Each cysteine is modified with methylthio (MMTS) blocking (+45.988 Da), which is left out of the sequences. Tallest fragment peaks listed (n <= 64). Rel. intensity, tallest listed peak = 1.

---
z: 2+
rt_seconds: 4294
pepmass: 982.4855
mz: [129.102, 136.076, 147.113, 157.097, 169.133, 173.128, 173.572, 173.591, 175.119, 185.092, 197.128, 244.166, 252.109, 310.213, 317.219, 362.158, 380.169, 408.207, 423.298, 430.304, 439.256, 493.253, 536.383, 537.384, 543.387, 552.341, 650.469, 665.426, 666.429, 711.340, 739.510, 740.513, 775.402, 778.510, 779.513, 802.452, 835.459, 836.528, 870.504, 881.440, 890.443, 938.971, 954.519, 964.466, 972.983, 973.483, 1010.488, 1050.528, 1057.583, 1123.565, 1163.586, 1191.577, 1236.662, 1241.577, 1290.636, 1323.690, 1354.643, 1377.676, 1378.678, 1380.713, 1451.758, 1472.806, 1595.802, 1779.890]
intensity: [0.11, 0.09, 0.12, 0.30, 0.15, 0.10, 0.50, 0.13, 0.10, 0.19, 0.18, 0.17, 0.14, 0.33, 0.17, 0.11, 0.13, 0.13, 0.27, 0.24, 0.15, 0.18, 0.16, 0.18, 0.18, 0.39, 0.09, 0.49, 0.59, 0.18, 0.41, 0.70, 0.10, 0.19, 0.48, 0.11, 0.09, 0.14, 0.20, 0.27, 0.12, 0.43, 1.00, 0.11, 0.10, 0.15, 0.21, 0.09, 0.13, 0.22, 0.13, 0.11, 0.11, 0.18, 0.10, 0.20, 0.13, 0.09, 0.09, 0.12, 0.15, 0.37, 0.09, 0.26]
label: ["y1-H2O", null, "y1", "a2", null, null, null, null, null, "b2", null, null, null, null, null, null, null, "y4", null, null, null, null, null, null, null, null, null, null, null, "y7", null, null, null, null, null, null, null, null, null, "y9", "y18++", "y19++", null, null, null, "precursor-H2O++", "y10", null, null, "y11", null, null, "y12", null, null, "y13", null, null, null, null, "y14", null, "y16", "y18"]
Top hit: SPPSGSQSLLEGIMTASSSK
Assignment confidence: 0.99
Competing matches: none
Modified residues: none | Elemental formula: C81H138N22O32S | Monoisotopic mass: 1962.9568 Da | Share of listed intensity explained: 24% | Bond coverage: 12 of 19 | Protein: 182 kDa tankyrase-1-binding protein (Tnks1bp1, P58871) | Residues: 1437-1456 | Taxon: Mus musculus

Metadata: The sample under study is from Mus musculus. Digest: trypsin. MS2 spectra: HCD, acquired on Orbitrap Fusion ETD.